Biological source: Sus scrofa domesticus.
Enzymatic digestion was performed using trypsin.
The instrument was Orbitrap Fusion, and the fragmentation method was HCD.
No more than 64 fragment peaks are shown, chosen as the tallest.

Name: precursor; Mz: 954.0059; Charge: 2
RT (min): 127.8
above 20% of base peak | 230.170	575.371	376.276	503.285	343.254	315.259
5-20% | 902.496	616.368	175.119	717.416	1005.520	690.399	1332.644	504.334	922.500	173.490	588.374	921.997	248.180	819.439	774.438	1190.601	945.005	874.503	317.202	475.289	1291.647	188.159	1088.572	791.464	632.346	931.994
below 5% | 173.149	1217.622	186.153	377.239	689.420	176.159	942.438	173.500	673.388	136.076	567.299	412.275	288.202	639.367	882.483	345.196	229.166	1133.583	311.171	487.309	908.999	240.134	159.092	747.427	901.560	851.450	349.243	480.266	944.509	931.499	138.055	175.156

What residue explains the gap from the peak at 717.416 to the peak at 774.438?
The gap amounts to 57.022; the matching residue is glycine (G) at residue mass 57.021.

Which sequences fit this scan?
(tmt)-LC(cam)LTGQWEDAQK(tmt)
Confidence in the match: firm
Alternatives: none

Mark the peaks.
cleaved tag 230.170
y3 575.371
y1 376.276
b2 503.285
b1 343.254
a1 315.259
b6 902.496
b3 616.368
b4 717.416
y6 1005.520
y4 690.399
b9 1332.644
y2 504.334
a3 588.374
y5 819.439
b5 774.438
y8 1190.601
parent-H2O++ 945.005
a6 874.503
a2 475.289
y9 1291.647
b7 1088.572
b8 1217.622
a4 689.420
y7++ 567.299
y7 1133.583
y2-NH3 487.309
imm W 159.092

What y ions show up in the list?
y1, y2, y3, y4, y5, y6, y7, y8 and y9.

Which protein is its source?
4-hydroxy-2-oxoglutarate aldolase, mitochondrial (HOGA1, F1S8X9), residues 273 to 284 (other genes whose proteins hold it: 5).